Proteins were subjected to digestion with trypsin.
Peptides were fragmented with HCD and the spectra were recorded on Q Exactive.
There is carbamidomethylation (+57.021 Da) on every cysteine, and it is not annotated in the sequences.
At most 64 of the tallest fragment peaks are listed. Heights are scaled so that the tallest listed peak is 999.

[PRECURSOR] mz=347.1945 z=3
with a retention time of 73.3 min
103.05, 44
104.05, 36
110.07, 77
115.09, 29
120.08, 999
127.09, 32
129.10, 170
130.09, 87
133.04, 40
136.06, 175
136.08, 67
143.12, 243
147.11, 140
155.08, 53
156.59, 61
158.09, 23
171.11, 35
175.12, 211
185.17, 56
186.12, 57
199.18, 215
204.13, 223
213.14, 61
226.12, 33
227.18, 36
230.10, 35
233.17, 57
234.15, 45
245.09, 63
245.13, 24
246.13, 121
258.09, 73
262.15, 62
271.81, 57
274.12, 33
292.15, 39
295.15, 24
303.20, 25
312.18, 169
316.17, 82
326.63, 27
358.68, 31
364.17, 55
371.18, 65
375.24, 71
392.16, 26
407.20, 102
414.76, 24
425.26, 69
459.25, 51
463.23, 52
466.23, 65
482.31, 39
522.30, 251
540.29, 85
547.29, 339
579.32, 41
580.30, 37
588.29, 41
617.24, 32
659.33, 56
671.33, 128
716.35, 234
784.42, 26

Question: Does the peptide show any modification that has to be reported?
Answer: None to report.

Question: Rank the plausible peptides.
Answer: LLPGAEFHR [high]

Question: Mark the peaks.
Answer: y1+ = 175.12, y2+ = 312.18, y2++ = 156.59, y3+ = 459.25, y4+ = 588.29, y5+ = 659.33, y6+ = 716.35, y6++ = 358.68, y7++ = 407.20, y7+++ = 271.81, b2+ = 227.18, y1-NH3+ = 158.09, y2-NH3+ = 295.15, a2+ = 199.18, PGA internal = 226.12, immonium H = 110.07, immonium F = 120.08